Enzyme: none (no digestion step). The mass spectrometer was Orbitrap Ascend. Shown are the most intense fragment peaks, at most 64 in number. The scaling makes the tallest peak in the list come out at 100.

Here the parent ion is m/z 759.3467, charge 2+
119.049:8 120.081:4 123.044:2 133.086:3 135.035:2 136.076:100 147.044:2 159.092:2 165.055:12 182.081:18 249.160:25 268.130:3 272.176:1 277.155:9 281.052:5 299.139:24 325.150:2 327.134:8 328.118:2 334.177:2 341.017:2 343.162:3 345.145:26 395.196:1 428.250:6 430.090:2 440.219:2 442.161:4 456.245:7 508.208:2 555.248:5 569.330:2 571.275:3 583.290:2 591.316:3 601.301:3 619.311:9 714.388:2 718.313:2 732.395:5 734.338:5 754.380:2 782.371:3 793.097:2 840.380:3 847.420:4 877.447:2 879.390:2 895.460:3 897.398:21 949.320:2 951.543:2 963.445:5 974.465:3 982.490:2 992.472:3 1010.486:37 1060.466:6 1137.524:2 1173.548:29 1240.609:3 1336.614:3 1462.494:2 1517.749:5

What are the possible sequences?
LYYDPSTGIYYY, near certain

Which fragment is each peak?
136.076	imm(Y)
182.081	y1
249.160	a2
277.155	b2
327.134	y2-H2O
334.177	internal GIY
343.162	internal PSTG
345.145	y2
440.219	b3
442.161	internal YYD
456.245	internal PSTGI
508.208	y3
555.248	b4
619.311	internal PSTGIY
840.380	b7
879.390	b8-H2O
897.398	b8
963.445	y8
982.490	a9
992.472	b9-H2O
1010.486	b9
1060.466	y9-H2O
1173.548	b10
1336.614	b11

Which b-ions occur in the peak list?
b2, b3, b4, b7, b8, b9, b10 and b11.

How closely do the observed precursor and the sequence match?
m/z (calc) = 759.3454; error = +1.7 ppm.